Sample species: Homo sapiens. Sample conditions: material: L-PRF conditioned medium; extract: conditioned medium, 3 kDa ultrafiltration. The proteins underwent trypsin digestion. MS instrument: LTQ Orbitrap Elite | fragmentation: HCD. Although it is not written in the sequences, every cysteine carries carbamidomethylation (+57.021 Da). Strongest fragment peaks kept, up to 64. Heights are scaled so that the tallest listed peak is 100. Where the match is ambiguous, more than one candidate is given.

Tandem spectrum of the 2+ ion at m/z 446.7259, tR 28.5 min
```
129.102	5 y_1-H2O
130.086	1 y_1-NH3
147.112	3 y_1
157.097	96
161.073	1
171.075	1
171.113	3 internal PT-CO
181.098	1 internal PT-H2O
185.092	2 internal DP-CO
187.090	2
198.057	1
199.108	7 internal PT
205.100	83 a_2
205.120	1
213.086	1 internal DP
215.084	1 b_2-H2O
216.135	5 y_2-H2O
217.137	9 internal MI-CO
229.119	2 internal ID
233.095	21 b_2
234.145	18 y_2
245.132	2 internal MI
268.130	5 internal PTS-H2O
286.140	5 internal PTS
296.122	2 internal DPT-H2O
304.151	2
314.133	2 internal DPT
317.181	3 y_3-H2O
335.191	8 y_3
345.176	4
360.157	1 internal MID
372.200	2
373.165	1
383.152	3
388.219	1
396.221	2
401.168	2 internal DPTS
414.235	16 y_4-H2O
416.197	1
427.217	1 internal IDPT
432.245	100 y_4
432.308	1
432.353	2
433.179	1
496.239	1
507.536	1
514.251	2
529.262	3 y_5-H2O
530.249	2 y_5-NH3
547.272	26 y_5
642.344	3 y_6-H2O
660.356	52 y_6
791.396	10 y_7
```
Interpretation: TMIDPTSK (0.99)
Modifications: none; Error: +0.1 ppm; Intensity explained: 76%; Protein match: Beta-parvin (PARVB, Q9HBI1); Species: Homo sapiens; Neutral mass: 891.437 Da